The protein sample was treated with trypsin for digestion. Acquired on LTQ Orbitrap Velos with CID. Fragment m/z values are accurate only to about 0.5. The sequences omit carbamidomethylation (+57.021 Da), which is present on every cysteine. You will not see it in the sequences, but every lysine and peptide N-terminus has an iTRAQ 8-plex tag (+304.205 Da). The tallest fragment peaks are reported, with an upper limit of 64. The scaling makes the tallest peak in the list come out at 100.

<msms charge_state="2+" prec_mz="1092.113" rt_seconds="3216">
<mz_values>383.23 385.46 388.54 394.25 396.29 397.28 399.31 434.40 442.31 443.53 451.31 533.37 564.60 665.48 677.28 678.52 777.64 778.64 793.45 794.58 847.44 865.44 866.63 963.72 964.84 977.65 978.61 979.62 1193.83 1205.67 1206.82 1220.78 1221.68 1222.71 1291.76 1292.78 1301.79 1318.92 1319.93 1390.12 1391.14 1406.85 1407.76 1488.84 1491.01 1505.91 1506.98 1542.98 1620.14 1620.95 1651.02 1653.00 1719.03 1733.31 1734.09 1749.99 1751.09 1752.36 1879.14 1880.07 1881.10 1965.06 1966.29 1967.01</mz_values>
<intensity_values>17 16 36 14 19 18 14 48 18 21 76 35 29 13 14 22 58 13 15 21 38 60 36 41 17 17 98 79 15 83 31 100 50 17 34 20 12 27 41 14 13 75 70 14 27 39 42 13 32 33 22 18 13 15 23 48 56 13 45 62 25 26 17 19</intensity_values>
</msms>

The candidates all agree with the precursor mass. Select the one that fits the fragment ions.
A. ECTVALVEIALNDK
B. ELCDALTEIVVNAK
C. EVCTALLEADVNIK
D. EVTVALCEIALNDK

C, that is, EVCTALLEADVNIK. Matched b and y fragment ions: 16 for A, 4 for B, 22 for C and 11 for D.

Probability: 99%
Matched peaks: 434.40 b1, 451.31 y1, 533.37 b2, 564.60 y2, 665.48 a3, 678.52 y3, 777.64 y4, 778.64 y4 M+1, 794.58 b4, 847.44 b5-H2O, 865.44 b5, 866.63 b5 M+1, 963.72 y6, 964.84 y6 M+1, 978.61 b6, 1205.67 y8, 1206.82 y8 M+1, 1220.78 b8, 1221.68 b8 M+1, 1291.76 b9, 1292.78 b9 M+1, 1301.79 y9-NH3, 1318.92 y9, 1390.12 y10, 1391.14 y10 M+1, 1406.85 b10, 1407.76 b10 M+1, 1491.01 y11, 1505.91 b11, 1506.98 b11 M+1, 1620.14 b12, 1620.95 b12 M+1, 1651.02 y12, 1749.99 y13, 1751.09 y13 M+1